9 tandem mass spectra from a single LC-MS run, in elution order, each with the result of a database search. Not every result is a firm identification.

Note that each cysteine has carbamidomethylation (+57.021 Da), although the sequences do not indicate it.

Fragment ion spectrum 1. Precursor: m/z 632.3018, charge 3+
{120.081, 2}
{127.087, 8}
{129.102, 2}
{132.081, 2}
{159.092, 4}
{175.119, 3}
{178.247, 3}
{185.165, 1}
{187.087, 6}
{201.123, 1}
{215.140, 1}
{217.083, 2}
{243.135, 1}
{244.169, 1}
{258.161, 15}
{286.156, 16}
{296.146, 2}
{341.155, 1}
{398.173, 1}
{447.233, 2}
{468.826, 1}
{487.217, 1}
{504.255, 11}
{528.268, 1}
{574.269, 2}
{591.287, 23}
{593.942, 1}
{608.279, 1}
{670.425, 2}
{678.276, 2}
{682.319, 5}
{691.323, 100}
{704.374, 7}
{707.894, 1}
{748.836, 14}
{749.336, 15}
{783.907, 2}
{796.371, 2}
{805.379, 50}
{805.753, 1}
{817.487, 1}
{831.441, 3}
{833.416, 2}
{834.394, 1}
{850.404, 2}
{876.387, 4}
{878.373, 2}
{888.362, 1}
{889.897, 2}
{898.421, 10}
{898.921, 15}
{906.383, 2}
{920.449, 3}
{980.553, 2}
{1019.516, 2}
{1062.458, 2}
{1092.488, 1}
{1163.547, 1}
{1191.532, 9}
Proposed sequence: VWLDPNEVSEISGANSR with a sodium ion in place of a proton (+21.982 Da) (unlocalised)
Confidence: probable, 90%
Close rivals: none
Labelled peaks: 175.119 (y1) | 447.233 (y4) | 504.255 (y5) | 591.287 (y6) | 296.146 (y6(2+)) | 704.374 (y7) | 833.416 (y8) | 920.449 (y9) | 1019.516 (y10) | 691.323 (y13(2+)) | 748.836 (y14(2+)) | 805.379 (y15(2+)) | 898.421 (y16(2+)) | 286.156 (b2) | 876.387 (b7) | 1191.532 (b10) | 682.319 (y13-H2O(2+)) | 796.371 (y15-H2O(2+)) | 889.897 (y16-NH3(2+)) | 258.161 (a2) | 1163.547 (a10) | 201.123 (int(IS)) | 215.140 (int(EI-CO)) | 217.083 (int(SE)) | 243.135 (int(EI)) | 678.276 (int(PNE(na)VSE)) | 159.092 (imm W) | 749.336 (y14(2+) M+1) | 898.921 (y16(2+) M+1)

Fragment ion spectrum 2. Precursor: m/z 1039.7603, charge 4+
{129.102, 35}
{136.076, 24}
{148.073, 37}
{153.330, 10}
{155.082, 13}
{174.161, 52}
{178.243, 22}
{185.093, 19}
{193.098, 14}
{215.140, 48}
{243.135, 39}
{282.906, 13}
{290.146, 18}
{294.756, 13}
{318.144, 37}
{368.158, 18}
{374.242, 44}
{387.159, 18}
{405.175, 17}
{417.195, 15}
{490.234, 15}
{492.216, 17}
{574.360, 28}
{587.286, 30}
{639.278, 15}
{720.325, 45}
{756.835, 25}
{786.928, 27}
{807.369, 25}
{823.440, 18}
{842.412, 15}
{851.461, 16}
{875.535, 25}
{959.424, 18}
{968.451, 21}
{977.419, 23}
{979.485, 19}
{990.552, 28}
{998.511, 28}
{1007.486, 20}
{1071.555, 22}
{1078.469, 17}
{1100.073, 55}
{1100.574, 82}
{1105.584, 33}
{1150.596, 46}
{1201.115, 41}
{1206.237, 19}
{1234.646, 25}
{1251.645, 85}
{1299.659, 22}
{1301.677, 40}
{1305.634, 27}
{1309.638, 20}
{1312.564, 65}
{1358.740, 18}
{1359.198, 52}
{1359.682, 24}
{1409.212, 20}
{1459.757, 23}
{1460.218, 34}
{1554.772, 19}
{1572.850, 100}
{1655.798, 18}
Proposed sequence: IEPGYSSIDSSTTTDVTTTGFYMKPLEKDDSTITVNIK picked at isotope +1
Confidence: probable, 90%
Close rivals: none
Labelled peaks: 374.242 (y3) | 574.360 (y5) | 875.535 (y8) | 990.552 (y9) | 1105.584 (y10) | 1572.850 (y14) | 786.928 (y14(2+)) | 1071.555 (y18(2+)) | 1100.073 (y19(2+)) | 1150.596 (y20(2+)) | 1201.115 (y21(2+)) | 1251.645 (y22(2+)) | 1409.212 (y25(2+)) | 1459.757 (y26(2+)) | 243.135 (b2) | 129.102 (y1-H2O) | 215.140 (a2) | 318.144 (int(PGY)) | 368.158 (int(GFY)) | 405.175 (int(PGYS)) | 136.076 (imm Y) | 1100.574 (y19(2+) M+1)

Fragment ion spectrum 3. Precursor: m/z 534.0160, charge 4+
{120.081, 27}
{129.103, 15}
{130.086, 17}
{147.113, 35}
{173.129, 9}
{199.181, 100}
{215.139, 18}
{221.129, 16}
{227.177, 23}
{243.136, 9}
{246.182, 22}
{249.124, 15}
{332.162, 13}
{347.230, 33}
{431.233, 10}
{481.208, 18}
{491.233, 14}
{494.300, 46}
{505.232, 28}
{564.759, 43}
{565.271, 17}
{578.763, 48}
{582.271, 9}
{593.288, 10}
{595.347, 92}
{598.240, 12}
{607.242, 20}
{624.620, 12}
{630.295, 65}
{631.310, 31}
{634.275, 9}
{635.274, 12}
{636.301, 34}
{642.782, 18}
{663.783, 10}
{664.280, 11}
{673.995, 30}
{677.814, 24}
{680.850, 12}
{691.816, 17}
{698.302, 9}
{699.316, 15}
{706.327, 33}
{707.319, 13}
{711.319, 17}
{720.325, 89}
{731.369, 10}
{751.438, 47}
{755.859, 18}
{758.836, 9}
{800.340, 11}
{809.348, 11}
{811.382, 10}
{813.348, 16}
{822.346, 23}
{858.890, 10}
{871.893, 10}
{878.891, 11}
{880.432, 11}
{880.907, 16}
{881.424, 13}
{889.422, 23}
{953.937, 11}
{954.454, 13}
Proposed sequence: LIESNDTVVFPEGVTFTVK and a calcium ion in place of two protons (+37.947 Da), position not fixed by the fragments
Confidence: probable, 90%
Close rivals: none
Labelled peaks: 147.113 (y1) | 246.182 (y2) | 347.230 (y3) | 494.300 (y4) | 595.347 (y5) | 751.438 (y7) | 631.310 (y11(2+)) | 680.850 (y12(2+)) | 731.369 (y13(2+)) | 889.422 (y16(2+)) | 953.937 (y17(2+)) | 227.177 (b2) | 129.103 (y1-H2O) | 130.086 (y1-NH3) | 880.907 (y16-NH3(2+)) | 199.181 (a2) | 120.081 (imm F)

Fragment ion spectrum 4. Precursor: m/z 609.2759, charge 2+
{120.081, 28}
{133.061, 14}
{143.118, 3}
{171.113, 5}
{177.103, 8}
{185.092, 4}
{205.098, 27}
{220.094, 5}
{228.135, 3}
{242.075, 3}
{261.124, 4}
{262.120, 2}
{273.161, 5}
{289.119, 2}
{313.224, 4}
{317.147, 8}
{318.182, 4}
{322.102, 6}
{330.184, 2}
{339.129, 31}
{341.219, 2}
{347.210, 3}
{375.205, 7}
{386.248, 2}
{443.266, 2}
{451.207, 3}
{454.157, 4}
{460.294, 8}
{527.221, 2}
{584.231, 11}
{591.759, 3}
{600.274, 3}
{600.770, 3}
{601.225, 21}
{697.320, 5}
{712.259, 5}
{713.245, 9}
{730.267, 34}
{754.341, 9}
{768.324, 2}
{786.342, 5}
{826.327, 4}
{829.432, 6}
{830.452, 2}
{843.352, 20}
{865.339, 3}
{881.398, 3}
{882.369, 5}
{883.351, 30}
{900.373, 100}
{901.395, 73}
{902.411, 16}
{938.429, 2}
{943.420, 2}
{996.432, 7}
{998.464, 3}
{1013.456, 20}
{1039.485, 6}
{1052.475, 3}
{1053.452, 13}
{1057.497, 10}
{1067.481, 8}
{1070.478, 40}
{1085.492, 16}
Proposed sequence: FGLGLEFDPSN and a sodium ion in place of a proton (+21.982 Da), position not fixed by the fragments
Confidence: probable, 90%
Close rivals: none
Labelled peaks: 133.061 (y1) | 220.094 (y2) | 317.147 (y3) | 454.157 (y4) | 601.225 (y5) | 730.267 (y6) | 843.352 (y7) | 900.373 (y8) | 1013.456 (y9) | 1070.478 (y10) | 205.098 (b2) | 318.182 (b3) | 375.205 (b4) | 998.464 (b9) | 1085.492 (b10) | 712.259 (y6-H2O) | 713.245 (y6-NH3) | 826.327 (y7-NH3) | 882.369 (y8-H2O) | 883.351 (y8-NH3) | 996.432 (y9-NH3) | 1052.475 (y10-H2O) | 1053.452 (y10-NH3) | 1067.481 (b10-H2O) | 177.103 (a2) | 347.210 (a4) | 1057.497 (a10) | 600.274 (prec-H2O(2+)) | 600.770 (prec-NH3(2+)) | 143.118 (int(GL-CO)) | 171.113 (int(GL)) | 185.092 (int(PS)) | 228.135 (int(GLG)) | 322.102 (int(D(na)PS)) | 341.219 (int(GLGL)) | 120.081 (imm F)

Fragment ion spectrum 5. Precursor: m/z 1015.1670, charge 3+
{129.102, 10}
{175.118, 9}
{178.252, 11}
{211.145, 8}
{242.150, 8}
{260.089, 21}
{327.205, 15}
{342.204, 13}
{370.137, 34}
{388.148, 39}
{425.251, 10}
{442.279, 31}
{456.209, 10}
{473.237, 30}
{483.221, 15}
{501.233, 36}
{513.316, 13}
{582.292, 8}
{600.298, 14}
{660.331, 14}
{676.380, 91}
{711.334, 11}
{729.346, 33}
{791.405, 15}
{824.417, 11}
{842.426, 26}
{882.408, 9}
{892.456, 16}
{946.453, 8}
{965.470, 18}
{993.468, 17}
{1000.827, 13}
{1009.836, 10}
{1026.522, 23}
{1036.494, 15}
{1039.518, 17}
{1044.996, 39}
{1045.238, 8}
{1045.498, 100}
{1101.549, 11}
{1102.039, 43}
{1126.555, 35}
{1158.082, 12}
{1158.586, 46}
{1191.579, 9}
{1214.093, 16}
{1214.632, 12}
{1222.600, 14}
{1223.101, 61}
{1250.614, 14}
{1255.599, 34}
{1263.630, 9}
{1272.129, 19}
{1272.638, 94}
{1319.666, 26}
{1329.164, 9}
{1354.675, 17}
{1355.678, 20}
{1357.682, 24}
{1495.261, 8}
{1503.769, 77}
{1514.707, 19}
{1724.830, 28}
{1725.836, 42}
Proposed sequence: none found

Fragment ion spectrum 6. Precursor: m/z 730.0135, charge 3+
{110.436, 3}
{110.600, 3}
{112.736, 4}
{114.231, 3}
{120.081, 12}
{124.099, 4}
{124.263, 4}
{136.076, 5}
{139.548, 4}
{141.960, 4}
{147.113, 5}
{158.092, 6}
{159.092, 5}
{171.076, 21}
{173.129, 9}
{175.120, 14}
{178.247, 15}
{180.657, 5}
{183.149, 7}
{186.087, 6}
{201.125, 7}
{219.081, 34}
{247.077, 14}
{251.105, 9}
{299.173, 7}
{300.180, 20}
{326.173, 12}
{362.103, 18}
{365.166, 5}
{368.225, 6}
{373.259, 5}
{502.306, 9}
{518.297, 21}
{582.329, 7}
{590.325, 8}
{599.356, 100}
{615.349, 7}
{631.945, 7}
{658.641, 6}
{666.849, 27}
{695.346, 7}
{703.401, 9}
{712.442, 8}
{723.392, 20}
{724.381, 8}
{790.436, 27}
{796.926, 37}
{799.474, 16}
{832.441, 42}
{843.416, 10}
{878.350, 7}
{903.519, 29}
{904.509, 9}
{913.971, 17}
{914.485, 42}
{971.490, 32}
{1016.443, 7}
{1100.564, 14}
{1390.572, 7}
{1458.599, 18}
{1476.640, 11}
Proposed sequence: DMDYAFLPIDADSIPEVVR plus a sodium ion in place of a proton (+21.982 Da), site not determined
Confidence: probable, 90%
Close rivals: none
Labelled peaks: 175.120 (y1) | 373.259 (y3) | 502.306 (y4) | 599.356 (y5) | 300.180 (y5(2+)) | 712.442 (y6) | 799.474 (y7) | 666.849 (y12(2+)) | 723.392 (y13(2+)) | 796.926 (y14(2+)) | 832.441 (y15(2+)) | 913.971 (y16(2+)) | 971.490 (y17(2+)) | 247.077 (b2) | 362.103 (b3) | 158.092 (y1-NH3) | 582.329 (y5-NH3) | 1458.599 (b13-H2O) | 219.081 (a2) | 173.129 (int(SI-CO)) | 201.125 (int(SI)) | 251.105 (int(ID(na))) | 326.173 (int(PEV)) | 120.081 (imm F) | 136.076 (imm Y)

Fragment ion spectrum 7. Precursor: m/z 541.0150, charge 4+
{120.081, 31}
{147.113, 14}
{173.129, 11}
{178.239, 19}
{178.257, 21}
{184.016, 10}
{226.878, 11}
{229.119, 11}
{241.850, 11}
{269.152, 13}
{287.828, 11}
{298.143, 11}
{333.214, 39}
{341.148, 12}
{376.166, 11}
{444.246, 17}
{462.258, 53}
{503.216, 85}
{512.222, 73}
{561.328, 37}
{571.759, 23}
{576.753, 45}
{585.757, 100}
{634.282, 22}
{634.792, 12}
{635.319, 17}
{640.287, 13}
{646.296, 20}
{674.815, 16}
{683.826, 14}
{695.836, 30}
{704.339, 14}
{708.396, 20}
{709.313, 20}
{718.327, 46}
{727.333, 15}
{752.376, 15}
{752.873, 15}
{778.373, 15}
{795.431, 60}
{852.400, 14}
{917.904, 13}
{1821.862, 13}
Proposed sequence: EQTVAELVDFPVSFVESVK plus a calcium ion in place of two protons (+37.947 Da), site not determined
Confidence: probable, 90%
Close rivals: none
Labelled peaks: 147.113 (y1) | 333.214 (y3) | 462.258 (y4) | 561.328 (y5) | 708.396 (y6) | 795.431 (y7) | 646.296 (y11(2+)) | 695.836 (y12(2+)) | 752.376 (y13(2+)) | 444.246 (y4-H2O) | 341.148 (b3-H2O) | 120.081 (imm F) | 752.873 (y13(2+) M+1)

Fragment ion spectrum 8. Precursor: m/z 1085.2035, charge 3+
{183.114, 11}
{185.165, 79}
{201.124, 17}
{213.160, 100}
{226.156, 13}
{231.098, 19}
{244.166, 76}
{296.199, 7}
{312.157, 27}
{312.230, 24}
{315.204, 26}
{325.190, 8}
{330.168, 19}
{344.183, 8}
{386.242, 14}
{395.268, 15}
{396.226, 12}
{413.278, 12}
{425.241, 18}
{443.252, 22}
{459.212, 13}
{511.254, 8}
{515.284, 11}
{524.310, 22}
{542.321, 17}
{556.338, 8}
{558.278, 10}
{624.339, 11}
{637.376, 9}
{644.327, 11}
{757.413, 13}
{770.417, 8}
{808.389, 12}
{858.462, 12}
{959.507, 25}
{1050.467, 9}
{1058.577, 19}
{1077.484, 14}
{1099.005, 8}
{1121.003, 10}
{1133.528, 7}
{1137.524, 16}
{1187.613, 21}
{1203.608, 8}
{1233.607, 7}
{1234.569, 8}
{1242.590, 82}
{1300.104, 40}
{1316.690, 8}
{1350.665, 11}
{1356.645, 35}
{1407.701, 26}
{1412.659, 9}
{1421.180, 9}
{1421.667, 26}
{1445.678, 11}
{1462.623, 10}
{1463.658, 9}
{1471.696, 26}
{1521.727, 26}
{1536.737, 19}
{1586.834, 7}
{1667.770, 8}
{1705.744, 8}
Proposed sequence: no confident match

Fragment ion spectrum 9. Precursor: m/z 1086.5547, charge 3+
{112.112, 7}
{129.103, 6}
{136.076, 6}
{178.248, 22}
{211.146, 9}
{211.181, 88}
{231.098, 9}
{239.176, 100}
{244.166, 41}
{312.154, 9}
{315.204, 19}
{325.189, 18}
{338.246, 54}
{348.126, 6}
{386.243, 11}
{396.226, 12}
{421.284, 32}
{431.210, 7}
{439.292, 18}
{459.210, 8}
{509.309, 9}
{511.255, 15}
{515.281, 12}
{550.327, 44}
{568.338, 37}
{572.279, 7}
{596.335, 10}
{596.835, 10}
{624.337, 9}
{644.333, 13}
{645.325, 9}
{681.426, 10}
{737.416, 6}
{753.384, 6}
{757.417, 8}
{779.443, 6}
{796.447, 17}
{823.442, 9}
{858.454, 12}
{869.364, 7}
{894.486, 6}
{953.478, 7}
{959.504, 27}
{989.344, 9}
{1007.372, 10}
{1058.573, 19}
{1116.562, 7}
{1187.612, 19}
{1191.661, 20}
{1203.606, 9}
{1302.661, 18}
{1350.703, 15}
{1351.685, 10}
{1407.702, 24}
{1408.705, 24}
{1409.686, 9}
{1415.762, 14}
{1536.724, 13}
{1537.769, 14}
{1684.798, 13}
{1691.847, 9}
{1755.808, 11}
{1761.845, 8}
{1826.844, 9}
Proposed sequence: (+26)-VIVTEIDPINALQAAM(ox)EGYEVTTLEEAAPK
Confidence: probable, 90%
Close rivals: none
Labelled peaks: 244.166 (y2) | 315.204 (y3) | 386.243 (y4) | 515.281 (y5) | 644.333 (y6) | 757.417 (y7) | 858.454 (y8) | 959.504 (y9) | 1058.573 (y10) | 1187.612 (y11) | 1350.703 (y12) | 1407.702 (y13) | 1536.724 (y14) | 239.176 (b2) | 338.246 (b3) | 439.292 (b4) | 568.338 (b5) | 681.426 (b6) | 796.447 (b7) | 1191.661 (b11) | 129.103 (y1-H2O) | 421.284 (b4-H2O) | 550.327 (b5-H2O) | 1415.762 (b13-NH3) | 211.181 (a2) | 211.146 (int(PI)) | 231.098 (int(TE)) | 325.189 (int(PIN)) | 396.226 (int(PINA)) | 459.210 (int(TEID)) | 509.309 (int(PINAL)) | 136.076 (imm Y) | 1408.705 (y13 M+1)

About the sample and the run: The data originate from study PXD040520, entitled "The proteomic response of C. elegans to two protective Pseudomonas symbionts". In terms of species, the sample is from Caenorhabditis elegans. The study asks how two protective Pseudomonas isolates from the natural C. elegans microbiota change the host proteome. Wild-type worms were raised on peptone-free medium plates with lawns of P. lurida MYb11, P. fluorescens MYb115 or the control E. coli OP50, and were harvested as young adults, with four biological replicates per diet. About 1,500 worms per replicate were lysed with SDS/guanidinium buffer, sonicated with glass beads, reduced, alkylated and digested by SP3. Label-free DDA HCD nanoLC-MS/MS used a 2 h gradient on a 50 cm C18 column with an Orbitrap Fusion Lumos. Sample details: material: whole body; genotype: wild type; treatment: Escherichia coli OP50 (control); time: 12 h post L4 (young adult); medium: peptone-free medium plates. Digestion enzyme: trypsin. Mass spectrometer Orbitrap Fusion Lumos, fragmentation HCD.